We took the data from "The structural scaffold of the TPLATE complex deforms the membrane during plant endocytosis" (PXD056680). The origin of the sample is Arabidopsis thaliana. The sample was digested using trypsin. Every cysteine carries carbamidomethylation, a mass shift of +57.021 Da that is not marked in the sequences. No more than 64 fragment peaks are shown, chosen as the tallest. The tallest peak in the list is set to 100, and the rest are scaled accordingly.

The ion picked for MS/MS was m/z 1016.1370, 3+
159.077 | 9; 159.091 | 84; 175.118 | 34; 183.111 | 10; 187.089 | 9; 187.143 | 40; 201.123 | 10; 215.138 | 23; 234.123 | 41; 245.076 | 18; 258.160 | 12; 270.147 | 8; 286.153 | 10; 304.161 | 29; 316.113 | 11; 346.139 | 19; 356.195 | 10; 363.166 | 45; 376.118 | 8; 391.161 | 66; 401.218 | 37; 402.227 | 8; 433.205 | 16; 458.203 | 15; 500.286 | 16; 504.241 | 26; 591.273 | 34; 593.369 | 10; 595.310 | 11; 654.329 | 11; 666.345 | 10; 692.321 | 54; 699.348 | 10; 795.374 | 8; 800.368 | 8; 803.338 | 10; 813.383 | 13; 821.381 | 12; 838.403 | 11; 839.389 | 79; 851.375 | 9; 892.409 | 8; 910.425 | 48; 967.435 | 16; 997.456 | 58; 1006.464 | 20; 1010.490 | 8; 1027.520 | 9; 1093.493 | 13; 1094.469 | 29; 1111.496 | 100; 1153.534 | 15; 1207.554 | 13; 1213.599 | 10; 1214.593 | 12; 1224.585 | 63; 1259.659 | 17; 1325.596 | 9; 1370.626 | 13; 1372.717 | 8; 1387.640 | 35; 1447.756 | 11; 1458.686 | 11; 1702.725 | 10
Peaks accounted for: 159.077 = internal SA, 159.091 = imm(W), 175.118 = y1, 187.143 = a2, 215.138 = b2, 245.076 = internal DE, 286.153 = y2-H2O, 304.161 = y2, 316.113 = internal DEA, 356.195 = internal LQN, 376.118 = internal MDE, 401.218 = b3, 433.205 = y3, 458.203 = internal WVGD, 500.286 = b4, 504.241 = y4, 591.273 = y5, 654.329 = b6-H2O, 692.321 = y6, 821.381 = y7-H2O, 839.389 = y7, 892.409 = y8-H2O, 910.425 = y8, 997.456 = y9, 1010.490 = b9-NH3, 1027.520 = b9, 1093.493 = y10-H2O, 1094.469 = y10-NH3, 1111.496 = y10, 1207.554 = y11-NH3, 1213.599 = b10, 1214.593 = b10 M+1, 1224.585 = y11, 1370.626 = y12-NH3, 1387.640 = y12, 1458.686 = y13
Peptide: TIWVGDLQNWMDEAYLNSAFTSAEER
Confidence in the match: 0.99
Competing matches: -
Molecular formula: C135H196N34O45S | Error: +2.5 ppm | Explained intensity: 70% | Bonds covered: 18 of 25 | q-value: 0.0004 | Neutral mass: 3045.389 Da